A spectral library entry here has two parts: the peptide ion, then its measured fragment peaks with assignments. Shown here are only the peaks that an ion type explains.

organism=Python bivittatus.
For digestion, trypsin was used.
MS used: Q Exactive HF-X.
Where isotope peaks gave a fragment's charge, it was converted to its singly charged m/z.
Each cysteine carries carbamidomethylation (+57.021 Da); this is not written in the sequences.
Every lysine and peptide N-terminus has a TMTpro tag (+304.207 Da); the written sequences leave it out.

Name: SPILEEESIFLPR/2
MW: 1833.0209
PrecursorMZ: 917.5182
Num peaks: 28
120.081 4 immonium F
175.119 4 y1
255.145 5 y2-17
272.172 6 y2
305.214 6 cleaved tag
364.251 5 a1
385.255 1 y3
392.246 23 b1
532.324 2 y4
574.389 2 a3
602.384 5 b3
715.468 4 b4
732.441 7 y6
844.511 4 b5
861.484 5 y7
973.554 2 b6
990.526 6 y8
1102.598 2 b7
1119.566 5 y9
1171.616 4 b8-18
1189.628 4 b8
1232.652 7 y10
1284.699 1 b9-18
1302.711 1 b9
1345.737 2 y11
1442.790 30 y12
1449.779 2 b10
1834.028 100 precursor
Confidence in the match: 99%

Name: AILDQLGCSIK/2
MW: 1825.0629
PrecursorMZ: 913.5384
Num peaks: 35
244.093 1 int. DQ
305.215 17 cleaved tag
348.257 8 a1
376.252 43 b1
451.320 47 y1
461.341 6 a2
489.336 35 b2
564.404 11 y2
574.425 2 a3
602.420 18 b3
651.437 14 y3
717.447 42 b4
811.467 10 y4
817.511 5 a5
845.505 26 b5
868.489 34 y5
930.594 3 a6
958.590 19 b6
981.573 15 y6
1015.611 8 b7
1091.621 2 y7-18
1092.605 9 y7-17
1109.631 20 y7
1147.645 4 a8
1175.642 8 b8
1224.660 13 y8
1234.676 2 a9
1244.660 4 b9-18
1262.675 8 b9
1337.744 12 y9
1347.759 2 a10
1357.753 4 b10-18
1375.761 7 b10
1450.827 7 y10
1826.071 100 precursor
Confidence in the match: 99%

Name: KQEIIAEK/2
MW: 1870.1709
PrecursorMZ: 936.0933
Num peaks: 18
305.214 3 cleaved tag
451.320 6 y1
580.363 3 y2
651.400 6 y3
737.516 6 b1
764.484 4 y4
865.575 2 b2
877.568 2 y5
927.088 2 precursor-18^2
994.618 6 b3
1006.611 2 y6
1079.706 2 a4
1107.702 7 b4
1134.668 3 y7
1220.785 10 b5
1291.823 5 b6
1420.865 6 b7
1871.176 100 precursor
Confidence in the match: 99%

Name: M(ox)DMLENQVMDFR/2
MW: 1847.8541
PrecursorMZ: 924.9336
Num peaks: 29
112.087 3 immonium R-17
120.081 4 immonium F
158.092 4 y1-17
175.119 19 y1
305.161 6 y2-17
305.214 9 cleaved tag
322.187 100 y2
437.215 3 y3
503.279 11 b2-64
567.277 5 b2
634.319 5 b3-64
667.323 3 y5
698.318 5 b3
747.403 7 b4-64
811.401 3 b4
876.446 7 b5-64
909.425 11 y7
940.443 4 b5
990.492 4 b6-64
1038.468 5 y8
1118.548 6 b7-64
1151.552 5 y9
1217.613 4 b8-64
1282.593 24 y10
1397.619 10 y11
1463.682 14 b10-64
1527.681 3 b10
1656.737 8 b11-18
1848.861 17 precursor
Confidence in the match: 99%

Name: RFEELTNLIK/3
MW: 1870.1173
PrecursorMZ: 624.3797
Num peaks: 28
120.081 3 immonium F
216.098 4 int. TN
305.214 8 cleaved tag
451.320 62 y1
564.404 41 y2
588.820 6 b7-18^2
677.488 11 y3
720.399 6 b3-17
737.425 8 b3
791.531 7 y4
838.474 13 a4
849.440 11 b4-17
866.468 24 b4
892.579 4 y5
951.558 7 a5
962.526 5 b5-17
979.553 11 b5
1052.605 9 a6
1062.584 9 b6-18
1080.600 18 b6
1166.648 15 a7
1177.621 11 b7-17
1194.643 100 b7
1279.732 35 a8
1307.727 49 b8
1392.816 15 y9-18
1420.811 20 b9
1871.120 76 precursor
Confidence in the match: 99%

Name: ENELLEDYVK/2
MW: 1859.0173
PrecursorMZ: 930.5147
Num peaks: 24
136.076 7 immonium Y
305.214 27 cleaved tag
406.262 3 a1
434.257 16 b1
451.320 75 y1
548.299 7 b2
550.389 14 y2
649.348 3 a3
677.342 19 b3
713.451 31 y3
762.429 4 a4
790.426 28 b4
828.477 14 y4
903.514 24 b5
921.510 11 precursor-18^2
957.520 16 y5
1032.554 17 b6
1070.606 14 y6
1147.579 40 b7
1183.686 5 y7
1310.641 20 b8
1409.711 21 b9
1426.776 8 y9
1860.025 100 precursor
Confidence in the match: 99%